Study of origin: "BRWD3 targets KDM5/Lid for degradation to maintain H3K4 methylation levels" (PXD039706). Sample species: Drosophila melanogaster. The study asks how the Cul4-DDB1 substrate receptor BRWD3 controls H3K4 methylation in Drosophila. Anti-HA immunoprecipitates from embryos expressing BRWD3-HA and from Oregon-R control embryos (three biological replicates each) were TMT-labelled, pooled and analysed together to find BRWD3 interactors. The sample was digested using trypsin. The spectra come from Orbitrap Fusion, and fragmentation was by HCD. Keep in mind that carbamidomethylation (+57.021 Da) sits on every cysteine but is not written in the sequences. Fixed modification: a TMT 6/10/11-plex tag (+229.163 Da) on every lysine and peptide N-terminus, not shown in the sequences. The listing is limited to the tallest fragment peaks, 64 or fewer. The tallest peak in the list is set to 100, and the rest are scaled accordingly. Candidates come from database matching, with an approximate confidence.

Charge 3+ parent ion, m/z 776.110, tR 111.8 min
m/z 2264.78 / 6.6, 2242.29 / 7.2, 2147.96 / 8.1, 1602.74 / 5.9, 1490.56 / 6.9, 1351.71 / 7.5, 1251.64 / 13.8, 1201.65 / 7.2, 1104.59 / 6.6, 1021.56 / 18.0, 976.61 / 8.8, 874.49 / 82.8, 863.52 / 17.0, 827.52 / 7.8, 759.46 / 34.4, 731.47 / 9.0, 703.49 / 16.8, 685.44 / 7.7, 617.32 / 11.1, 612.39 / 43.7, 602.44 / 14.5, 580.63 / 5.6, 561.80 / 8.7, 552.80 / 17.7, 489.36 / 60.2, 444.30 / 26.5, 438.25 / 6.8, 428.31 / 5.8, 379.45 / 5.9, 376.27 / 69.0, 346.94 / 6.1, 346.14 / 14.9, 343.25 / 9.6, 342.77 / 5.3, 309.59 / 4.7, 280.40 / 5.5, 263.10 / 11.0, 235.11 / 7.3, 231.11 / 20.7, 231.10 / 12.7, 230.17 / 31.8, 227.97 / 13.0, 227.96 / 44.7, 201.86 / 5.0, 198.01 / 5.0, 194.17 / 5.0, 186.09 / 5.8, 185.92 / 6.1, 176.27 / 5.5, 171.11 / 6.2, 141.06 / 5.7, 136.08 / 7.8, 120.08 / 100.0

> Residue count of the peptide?
It has 16 residues.

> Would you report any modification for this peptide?
No.

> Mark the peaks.
- imm F, 120.08
- tag ion, 230.17
- TE internal, 231.10
- FD-CO internal, 235.11
- FD internal, 263.10
- b1, 343.25
- y1, 376.27
- b2, 444.30
- y2, 489.36
- y3, 602.44
- b4, 612.39
- y4, 703.49
- a5, 731.47
- b5, 759.46
- y5, 863.52
- b6, 874.49
- y6, 976.61
- b7, 1021.56
- b8-H2O, 1104.59
- b9, 1251.64

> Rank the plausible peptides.
ITPAFDFTEVICTLLK, probability 99%

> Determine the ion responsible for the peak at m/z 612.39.
Identity of m/z 612.39: b4 - the first 4 residues (ITPA), charge 1+.

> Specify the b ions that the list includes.
b1, b2, b4, b5, b6, b7 and b9.

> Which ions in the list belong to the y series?
y1, y2, y3, y4, y5 and y6.

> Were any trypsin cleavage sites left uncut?
Missed sites: 0.